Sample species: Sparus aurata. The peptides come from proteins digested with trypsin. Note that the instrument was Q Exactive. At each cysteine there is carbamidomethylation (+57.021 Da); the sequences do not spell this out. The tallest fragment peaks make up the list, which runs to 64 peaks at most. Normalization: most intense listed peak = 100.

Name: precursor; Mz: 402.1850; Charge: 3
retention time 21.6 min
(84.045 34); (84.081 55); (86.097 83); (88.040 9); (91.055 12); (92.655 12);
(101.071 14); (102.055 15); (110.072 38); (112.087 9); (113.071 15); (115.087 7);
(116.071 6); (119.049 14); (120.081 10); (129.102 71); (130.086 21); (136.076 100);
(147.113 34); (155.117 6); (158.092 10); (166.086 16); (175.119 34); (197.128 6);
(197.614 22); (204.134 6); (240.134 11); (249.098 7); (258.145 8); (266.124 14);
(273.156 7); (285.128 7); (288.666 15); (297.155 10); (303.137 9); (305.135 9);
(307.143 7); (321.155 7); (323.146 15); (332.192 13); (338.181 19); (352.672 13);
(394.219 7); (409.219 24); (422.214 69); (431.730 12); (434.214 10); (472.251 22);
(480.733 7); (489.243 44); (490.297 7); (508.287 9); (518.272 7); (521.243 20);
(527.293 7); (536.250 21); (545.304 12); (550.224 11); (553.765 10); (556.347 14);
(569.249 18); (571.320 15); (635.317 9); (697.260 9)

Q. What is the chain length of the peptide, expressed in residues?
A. 9 amino acid residues.

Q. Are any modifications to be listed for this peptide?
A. Yes, record oxidation on M5.

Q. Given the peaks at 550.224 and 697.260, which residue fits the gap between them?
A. The peaks are 147.036 apart, matching methionine (M) with oxidation with residue mass 147.035.

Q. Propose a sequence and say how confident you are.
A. YDRDM[Oxidation]VAYR 99%

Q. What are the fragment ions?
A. [(175.119, "y1"), (338.181, "y2"), (409.219, "y3"), (508.287, "y4"), (521.243, "y8^2+"), (550.224, "b4"), (697.260, "b5"), (158.092, "y1-NH3"), (321.155, "y2-NH3"), (489.243, "y8-CH4SO^2+"), (88.040, "immonium D"), (112.087, "immonium R-NH3"), (136.076, "immonium Y")]

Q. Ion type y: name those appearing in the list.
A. y1, y2, y3, y4 and y8.

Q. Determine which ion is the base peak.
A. m/z 136.076 = immonium Y; the immonium ion of tyrosine.

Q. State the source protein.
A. High mobility group protein B2 (hmgb2b, A0A671UKL0), residues 157 to 165.